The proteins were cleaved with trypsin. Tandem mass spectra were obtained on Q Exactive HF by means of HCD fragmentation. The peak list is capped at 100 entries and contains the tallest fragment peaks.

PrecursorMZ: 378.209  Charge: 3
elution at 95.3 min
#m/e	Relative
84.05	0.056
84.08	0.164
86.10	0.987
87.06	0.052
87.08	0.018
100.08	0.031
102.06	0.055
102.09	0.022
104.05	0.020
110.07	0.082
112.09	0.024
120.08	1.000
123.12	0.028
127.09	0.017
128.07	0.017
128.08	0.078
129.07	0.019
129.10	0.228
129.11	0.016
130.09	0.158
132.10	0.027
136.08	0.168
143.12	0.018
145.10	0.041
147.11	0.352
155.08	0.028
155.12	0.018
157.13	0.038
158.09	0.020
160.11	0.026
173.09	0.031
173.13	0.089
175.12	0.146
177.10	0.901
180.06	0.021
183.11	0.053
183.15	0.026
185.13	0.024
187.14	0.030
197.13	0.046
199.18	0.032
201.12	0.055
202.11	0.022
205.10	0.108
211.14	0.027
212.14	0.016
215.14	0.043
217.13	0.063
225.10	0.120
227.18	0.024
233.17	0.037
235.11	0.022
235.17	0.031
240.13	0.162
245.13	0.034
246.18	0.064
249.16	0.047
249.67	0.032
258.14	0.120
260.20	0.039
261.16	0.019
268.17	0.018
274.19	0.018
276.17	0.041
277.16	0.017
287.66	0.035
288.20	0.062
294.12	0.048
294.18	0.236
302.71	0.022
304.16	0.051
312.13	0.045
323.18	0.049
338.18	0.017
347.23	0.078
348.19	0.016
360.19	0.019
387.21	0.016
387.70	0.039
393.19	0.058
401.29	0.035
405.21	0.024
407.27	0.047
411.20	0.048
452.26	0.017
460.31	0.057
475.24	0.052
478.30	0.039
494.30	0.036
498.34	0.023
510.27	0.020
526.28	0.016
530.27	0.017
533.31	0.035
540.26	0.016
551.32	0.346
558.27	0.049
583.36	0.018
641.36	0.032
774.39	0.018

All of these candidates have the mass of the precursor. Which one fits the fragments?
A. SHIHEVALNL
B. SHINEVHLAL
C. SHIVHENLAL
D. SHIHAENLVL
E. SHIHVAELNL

Answer: E, SHIHVAELNL.

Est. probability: 98%
What each peak is: {"imm(E-H2O)": 84.05, "imm(L/I)": 86.10, "imm(N)": 87.06, "imm(E)": 102.06, "imm(H)": 110.07, "y1": 132.10, "b2": 225.10, "b5²⁺": 287.66, "b6²⁺": 323.18, "b3": 338.18, "b7²⁺": 387.70, "b4": 475.24, "b7": 774.39}
Probably co-isolated: SHSVFLITVK (3+), giving y1 147.11, y2 246.18, b3 312.13, y3 347.23, b4 411.20, y4 460.31, b5 558.27